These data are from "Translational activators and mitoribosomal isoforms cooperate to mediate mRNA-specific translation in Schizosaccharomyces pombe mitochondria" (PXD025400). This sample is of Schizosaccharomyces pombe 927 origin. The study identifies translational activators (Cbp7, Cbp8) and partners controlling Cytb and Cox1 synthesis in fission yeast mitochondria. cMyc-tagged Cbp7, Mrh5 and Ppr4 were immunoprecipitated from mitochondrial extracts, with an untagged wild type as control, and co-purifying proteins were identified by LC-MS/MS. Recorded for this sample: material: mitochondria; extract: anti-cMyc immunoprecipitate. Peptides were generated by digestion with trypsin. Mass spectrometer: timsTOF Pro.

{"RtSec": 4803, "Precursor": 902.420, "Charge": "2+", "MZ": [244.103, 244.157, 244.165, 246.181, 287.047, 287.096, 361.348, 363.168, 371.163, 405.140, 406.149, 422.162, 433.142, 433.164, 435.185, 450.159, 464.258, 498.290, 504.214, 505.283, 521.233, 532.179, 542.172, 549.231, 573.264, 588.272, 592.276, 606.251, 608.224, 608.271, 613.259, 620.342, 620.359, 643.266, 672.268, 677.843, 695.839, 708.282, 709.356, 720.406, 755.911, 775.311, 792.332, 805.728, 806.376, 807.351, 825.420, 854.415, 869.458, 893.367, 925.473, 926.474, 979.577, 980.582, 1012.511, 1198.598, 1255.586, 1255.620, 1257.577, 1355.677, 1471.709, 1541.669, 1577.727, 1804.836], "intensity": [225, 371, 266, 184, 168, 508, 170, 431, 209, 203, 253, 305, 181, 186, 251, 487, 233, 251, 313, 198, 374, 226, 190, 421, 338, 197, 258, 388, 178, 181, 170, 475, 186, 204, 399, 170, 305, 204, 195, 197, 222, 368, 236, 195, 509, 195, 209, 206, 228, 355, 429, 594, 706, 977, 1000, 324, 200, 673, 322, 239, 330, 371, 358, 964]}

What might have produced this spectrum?
NGDYVGWSGFTGVGYPK - 99%

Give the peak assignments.
244.165 y2, 464.258 y4, 620.342 y6, 925.473 y9, 1012.511 y10, 1198.598 y11, 1255.620 y12, 677.843 y13++, 287.096 b3, 450.159 b4, 549.231 b5, 606.251 b6, 792.332 b7, 433.142 b4-NH3, 775.311 b7-NH3, 521.233 a5, 363.168 int(GFTG), 435.185 int(GDYV)

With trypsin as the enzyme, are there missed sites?
Missed sites: 0.